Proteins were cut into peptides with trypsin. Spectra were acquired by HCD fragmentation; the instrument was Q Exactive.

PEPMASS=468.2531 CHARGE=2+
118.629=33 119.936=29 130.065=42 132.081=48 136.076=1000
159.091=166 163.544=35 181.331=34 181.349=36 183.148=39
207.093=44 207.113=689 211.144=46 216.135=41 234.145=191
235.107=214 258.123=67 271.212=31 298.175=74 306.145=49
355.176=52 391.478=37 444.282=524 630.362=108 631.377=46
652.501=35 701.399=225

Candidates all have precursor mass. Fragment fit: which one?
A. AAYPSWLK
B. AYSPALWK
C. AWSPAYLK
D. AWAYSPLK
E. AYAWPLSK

Answer: E
Matched ions (b and y): 2 for A, 2 for B, 1 for C, 2 for D and 6 for E.

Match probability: 0.95
Annotated peaks:
136.076	imm. Y
207.113	a2
444.282	y4
701.399	y6
235.107	b2
234.145	y2
159.091	imm. W
630.362	y5
298.175	internal-PLS
258.123	internal-AW
355.176	internal-AWP
306.145	b3
211.144	internal-PL
216.135	y2-H2O
183.148	internal-PL-CO